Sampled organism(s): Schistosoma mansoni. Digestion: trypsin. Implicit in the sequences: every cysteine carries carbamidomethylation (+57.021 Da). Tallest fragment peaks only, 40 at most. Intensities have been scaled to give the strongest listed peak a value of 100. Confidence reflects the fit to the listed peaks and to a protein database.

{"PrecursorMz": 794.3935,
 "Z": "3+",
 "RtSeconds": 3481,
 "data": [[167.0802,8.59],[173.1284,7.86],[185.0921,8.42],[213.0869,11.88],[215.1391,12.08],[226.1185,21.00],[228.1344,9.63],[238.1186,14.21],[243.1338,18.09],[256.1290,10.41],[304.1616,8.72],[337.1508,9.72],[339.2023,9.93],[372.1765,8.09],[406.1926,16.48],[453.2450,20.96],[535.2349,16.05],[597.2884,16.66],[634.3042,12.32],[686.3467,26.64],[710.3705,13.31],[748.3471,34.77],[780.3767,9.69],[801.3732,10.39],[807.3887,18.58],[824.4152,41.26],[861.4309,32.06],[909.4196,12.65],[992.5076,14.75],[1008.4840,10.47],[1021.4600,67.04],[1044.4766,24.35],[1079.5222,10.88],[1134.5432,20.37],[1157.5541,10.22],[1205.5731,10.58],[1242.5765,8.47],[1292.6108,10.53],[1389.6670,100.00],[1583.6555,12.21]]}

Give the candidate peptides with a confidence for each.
{"LEEPQLNPAPSAICLNVEGSDK": "99%"}

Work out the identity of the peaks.
m/z 167.0802: int. PS-H2O
m/z 185.0921: int. PS
m/z 215.1391: a2
m/z 226.1185: int. PQ
m/z 228.1344: int. LN
m/z 238.1186: int. APS-H2O
m/z 243.1338: b2
m/z 256.1290: int. APS
m/z 339.2023: int. PQL
m/z 372.1765: b3
m/z 406.1926: y4
m/z 453.2450: int. PQLN
m/z 535.2349: y5
m/z 597.2884: b5
m/z 634.3042: y6
m/z 710.3705: b6
m/z 748.3471: y7
m/z 807.3887: b7-NH3
m/z 824.4152: b7
m/z 861.4309: y8
m/z 992.5076: b9
m/z 1021.4600: y9
m/z 1134.5432: y10
m/z 1205.5731: y11
m/z 1292.6108: y12
m/z 1389.6670: y13
Likely co-fragmented peptide: GYPDIGWDPVEGER [z=2] - y2 304.1616, y6 686.3467, y7 801.3732, y9 1044.4766, y10 1157.5541